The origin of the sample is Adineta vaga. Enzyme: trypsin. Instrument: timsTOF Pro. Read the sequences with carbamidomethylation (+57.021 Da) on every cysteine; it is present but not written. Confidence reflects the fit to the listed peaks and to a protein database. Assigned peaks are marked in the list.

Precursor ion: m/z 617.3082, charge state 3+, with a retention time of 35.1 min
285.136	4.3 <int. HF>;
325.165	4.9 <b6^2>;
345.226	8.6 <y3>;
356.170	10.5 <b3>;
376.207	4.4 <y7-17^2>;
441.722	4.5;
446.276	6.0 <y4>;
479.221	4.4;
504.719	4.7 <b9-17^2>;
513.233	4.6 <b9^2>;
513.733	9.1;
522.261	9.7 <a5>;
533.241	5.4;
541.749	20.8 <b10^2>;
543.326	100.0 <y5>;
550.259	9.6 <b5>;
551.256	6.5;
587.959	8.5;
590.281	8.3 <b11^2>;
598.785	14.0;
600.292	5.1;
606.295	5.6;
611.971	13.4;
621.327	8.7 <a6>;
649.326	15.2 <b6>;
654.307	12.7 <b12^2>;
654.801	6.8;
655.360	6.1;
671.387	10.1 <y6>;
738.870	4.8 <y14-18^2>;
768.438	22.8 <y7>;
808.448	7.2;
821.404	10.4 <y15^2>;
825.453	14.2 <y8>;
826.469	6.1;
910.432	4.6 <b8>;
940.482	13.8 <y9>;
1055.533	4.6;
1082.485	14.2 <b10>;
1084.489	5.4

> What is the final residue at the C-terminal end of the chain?
R, arginine.

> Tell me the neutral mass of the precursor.
The calculation (m/z − 1.00728) × 3 returns 1848.903 Da.

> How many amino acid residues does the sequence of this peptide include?
Length: 17 residues.

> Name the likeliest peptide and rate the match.
AHFGHVFNDGPQPTGLR (confidence 99%)

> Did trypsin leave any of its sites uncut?
It has none.